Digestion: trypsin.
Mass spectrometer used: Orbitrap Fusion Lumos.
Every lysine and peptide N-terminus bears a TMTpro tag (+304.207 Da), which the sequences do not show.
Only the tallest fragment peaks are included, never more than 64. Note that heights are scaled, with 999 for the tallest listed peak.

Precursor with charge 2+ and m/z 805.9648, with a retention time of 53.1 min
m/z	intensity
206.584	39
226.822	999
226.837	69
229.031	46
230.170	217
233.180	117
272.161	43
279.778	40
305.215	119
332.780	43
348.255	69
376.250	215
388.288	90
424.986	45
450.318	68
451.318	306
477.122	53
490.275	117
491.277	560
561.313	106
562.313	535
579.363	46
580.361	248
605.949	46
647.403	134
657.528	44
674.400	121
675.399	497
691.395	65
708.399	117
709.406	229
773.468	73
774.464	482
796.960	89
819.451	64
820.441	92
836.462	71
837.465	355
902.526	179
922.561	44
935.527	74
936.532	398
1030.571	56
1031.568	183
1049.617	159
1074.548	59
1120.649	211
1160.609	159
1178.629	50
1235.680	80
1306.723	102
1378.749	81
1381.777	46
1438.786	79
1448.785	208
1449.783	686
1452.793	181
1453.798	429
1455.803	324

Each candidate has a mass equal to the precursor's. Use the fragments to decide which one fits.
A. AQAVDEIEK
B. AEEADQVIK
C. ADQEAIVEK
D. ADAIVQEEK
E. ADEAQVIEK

The answer is ADAIVQEEK, option D.

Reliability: firm, 99%
Matched peaks: whole tag (305.215) | a1 (348.255) | b1 (376.250) | y1 (451.318) | b2 (491.277) | b3 (562.313) | y2 (580.361) | a4 (647.403) | b4 (675.399) | y3-H2O (691.395) | y3 (709.406) | b5 (774.464) | parent-H2O²⁺ (796.960) | y4-H2O (819.451) | y4-NH3 (820.441) | y4 (837.465) | b6 (902.526) | y5 (936.532) | b7 (1031.568) | y6 (1049.617) | y7 (1120.649) | b8 (1160.609) | y8 (1235.680)